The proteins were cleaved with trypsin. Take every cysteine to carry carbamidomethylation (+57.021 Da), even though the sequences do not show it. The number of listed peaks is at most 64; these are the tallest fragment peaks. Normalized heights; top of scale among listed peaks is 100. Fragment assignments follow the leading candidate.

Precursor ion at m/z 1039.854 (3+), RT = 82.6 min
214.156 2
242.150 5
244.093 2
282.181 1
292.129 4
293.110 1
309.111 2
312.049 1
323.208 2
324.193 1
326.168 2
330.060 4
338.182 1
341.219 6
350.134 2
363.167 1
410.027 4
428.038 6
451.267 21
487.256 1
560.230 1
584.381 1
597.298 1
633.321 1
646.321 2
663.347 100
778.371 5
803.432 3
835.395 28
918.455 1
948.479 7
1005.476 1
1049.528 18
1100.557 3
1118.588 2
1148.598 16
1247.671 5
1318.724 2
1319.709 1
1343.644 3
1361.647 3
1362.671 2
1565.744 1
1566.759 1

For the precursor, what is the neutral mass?
Computed: 3116.540 Da. Method: (m/z − 1.00728) × 3.

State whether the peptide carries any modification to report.
None to report.

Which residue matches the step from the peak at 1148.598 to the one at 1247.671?
It works out to 99.073, which fits valine (V) (residue mass 99.068).

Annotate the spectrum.
663.347 is y5; 835.395 is y7; 451.267 is y3; 1049.528 is y9; 1148.598 is y10; 948.479 is y8; 341.219 is b3; 1247.671 is y11; 242.150 is b2; 778.371 is y6; 292.129 is internal GYA; 1343.644 is b12-H2O; 1100.557 is y20 2+; 803.432 is b7; 1361.647 is b12; 1118.588 is b10; 244.093 is internal NE; 214.156 is a2; 350.134 is internal YEG; 323.208 is b3-H2O; 1318.724 is y12; 646.321 is y5-NH3; 918.455 is b8; 633.321 is b5; 1005.476 is b9; 487.256 is b4-NH3; 363.167 is internal GYAA; 1566.759 is b14 13C; 324.193 is b3-NH3; 338.182 is y2; 1565.744 is b14

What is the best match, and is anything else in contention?
- QLVYEGLDSLNEFGYAAVVTLGDPDLYR [confident]